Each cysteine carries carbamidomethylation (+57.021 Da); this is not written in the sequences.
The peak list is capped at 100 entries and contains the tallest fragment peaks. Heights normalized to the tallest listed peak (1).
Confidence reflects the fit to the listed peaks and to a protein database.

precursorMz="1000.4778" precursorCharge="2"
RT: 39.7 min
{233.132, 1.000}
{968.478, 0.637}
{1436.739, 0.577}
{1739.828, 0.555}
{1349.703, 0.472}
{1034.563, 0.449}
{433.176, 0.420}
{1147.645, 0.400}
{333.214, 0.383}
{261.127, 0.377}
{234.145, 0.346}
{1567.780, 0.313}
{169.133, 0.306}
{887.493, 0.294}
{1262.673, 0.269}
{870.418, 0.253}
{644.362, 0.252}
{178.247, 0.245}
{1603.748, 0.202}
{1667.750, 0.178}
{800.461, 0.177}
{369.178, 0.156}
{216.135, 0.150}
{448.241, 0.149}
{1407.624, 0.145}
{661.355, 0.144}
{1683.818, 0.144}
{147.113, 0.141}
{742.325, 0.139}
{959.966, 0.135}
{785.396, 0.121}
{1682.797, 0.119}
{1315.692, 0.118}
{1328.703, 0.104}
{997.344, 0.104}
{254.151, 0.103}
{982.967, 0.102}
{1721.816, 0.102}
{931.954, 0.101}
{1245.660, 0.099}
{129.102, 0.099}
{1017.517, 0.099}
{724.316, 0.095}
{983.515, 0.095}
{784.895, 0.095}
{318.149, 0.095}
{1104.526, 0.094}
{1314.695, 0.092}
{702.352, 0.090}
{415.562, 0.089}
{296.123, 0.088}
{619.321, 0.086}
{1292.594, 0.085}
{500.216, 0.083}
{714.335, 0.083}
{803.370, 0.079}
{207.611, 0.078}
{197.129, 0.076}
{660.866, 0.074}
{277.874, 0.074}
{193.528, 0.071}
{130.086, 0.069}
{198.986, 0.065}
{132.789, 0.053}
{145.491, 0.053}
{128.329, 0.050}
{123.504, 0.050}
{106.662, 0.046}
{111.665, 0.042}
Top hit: M[+15.9949]IGDMSSDIFSRPVDVSK (confidence 99%)
Elemental formula: C84H138N22O30S2 | Calculated monoisotopic mass: 1998.9391 Da | Cleavages seen: 15 of 17 | Observed mass: 1998.941 Da
Peaks accounted for:
129.102	y1-H2O
130.086	y1-NH3
147.113	y1
197.129	b2-CH4SO
216.135	y2-H2O
233.132	a2
234.145	y2
254.151	b3-CH4SO
261.127	b2
318.149	b3
333.214	y3
369.178	b4-CH4SO
433.176	b4
448.241	y4
500.216	b5-CH4SO
644.362	y6
800.461	y7
870.418	y16^2
887.493	y8
968.478	p-CH4SO^2
1034.563	y9
1147.645	y10
1262.673	y11
1292.594	b12-CH4SO
1349.703	y12
1436.739	y13
1567.780	y14
1603.748	b15-CH4SO
1667.750	b15
1682.797	y15
1721.816	y16-H2O
1739.828	y16

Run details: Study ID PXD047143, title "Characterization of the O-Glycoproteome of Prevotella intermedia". The sample material stems from Prevotella intermedia ATCC 25611 = DSM 20706. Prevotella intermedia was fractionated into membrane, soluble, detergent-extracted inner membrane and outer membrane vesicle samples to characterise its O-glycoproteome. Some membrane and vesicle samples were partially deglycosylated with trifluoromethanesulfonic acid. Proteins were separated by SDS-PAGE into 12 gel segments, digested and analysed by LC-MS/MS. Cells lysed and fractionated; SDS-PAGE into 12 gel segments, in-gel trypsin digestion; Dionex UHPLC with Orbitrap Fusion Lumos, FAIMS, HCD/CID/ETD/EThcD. Conditions of this sample: strain: ATCC 25611. Protease: trypsin. Acquisition was done on Orbitrap Fusion Lumos.